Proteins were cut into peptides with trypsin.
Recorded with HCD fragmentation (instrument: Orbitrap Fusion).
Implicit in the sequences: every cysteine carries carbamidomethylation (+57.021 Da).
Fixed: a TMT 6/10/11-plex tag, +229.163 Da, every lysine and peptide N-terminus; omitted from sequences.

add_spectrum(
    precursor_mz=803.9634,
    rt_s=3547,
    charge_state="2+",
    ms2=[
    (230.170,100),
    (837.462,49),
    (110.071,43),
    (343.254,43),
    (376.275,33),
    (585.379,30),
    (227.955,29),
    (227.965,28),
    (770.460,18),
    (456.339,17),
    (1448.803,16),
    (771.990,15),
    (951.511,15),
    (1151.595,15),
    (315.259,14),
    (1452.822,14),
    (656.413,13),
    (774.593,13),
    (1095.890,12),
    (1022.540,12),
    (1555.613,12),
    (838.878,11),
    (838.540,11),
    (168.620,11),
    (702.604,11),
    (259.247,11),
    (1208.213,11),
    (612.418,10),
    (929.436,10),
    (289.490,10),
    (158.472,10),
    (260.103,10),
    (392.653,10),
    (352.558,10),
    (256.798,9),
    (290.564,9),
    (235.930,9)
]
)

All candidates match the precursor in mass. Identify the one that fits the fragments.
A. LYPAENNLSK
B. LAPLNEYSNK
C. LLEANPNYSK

(C)
b and y ion matches: 2 for A, 2 for B and 10 for C.

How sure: 0.99
Peak identities: 230.170 (tag ion), 837.462 (y5), 343.254 (b1), 376.275 (y1), 585.379 (b3), 770.460 (b5), 456.339 (b2), 951.511 (y6), 1151.595 (y8), 315.259 (a1), 656.413 (b4), 1022.540 (y7)